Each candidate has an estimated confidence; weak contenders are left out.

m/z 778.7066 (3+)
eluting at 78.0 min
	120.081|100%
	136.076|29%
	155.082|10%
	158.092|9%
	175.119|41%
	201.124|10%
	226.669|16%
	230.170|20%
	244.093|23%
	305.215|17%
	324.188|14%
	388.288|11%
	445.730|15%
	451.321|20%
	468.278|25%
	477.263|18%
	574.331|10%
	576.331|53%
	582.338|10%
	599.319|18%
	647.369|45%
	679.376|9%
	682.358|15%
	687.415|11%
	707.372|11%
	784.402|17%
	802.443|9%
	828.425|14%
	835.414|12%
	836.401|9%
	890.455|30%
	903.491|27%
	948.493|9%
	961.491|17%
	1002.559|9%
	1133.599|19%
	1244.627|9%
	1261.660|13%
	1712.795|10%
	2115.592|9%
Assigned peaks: 175.119 is y1; 582.338 is y4; 784.402 is y6; 468.278 is b1; 599.319 is b2; 828.425 is b4; 158.092 is y1-NH3; 682.358 is b3-H2O; 120.081 is imm(F); 136.076 is imm(Y); 305.215 is whole tag
Plausible peptides:
1. (+304.21)-YMTQFADQNFSDFLFR: 90%
Mods: a TMTpro tag on the N-terminus
Chemical formula: C102[13C]7H153N23[15N]2O30S
Theoretical neutral mass: 2333.1111 Da
Mass error: -5.6 ppm
Species: Homo sapiens
Order taken from the database: T3-Q4, F5-F10, S11-D12, F13-F15

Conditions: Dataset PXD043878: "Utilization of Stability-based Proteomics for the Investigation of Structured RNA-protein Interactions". The sample originates from Homo sapiens. Protein digestion was performed with trypsin. Mass spectrometer Orbitrap Exploris 480, fragmentation HCD.